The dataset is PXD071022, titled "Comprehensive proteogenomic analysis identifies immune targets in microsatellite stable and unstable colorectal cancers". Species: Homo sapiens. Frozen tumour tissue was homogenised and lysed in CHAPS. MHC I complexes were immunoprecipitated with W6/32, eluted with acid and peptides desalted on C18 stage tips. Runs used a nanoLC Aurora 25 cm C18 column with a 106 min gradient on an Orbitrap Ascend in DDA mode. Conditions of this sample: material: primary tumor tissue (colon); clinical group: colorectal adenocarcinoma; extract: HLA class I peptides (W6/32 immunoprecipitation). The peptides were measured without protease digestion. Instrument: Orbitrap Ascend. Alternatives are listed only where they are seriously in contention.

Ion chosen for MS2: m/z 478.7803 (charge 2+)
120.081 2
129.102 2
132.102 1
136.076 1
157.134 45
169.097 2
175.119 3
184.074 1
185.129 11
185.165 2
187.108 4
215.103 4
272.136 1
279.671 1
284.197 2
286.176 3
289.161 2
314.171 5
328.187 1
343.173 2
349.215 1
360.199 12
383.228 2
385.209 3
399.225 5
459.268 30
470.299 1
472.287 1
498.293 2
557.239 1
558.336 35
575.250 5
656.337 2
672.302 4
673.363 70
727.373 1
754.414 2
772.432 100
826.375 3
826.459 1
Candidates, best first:
1. AIVDVVANR [firm, 99%]
Molecular formula: C41H73N13O13
Calculated mass: 955.5451 Da
Backbone bonds with an ion: 7 of 8
Order not shown by the fragments: A1-I2
Assigned peaks:
175.119	y1
289.161	y2
360.199	y3
459.268	y4
558.336	y5
279.671	y5^2+
673.363	y6
772.432	y7
185.129	b2
284.197	b3
399.225	b4
498.293	b5
272.136	y2-NH3
343.173	y3-NH3
656.337	y6-NH3
754.414	y7-H2O
157.134	a2
470.299	a5
187.108	internal VD-CO
215.103	internal VD
314.171	internal VDV
328.187	internal IVD
385.209	internal DVVA
Another precursor seems to contribute: KEMEGPPGL [z=2] - y1 132.102, y3 286.176, y4 383.228, b5 575.250, b6 672.302, b8 826.375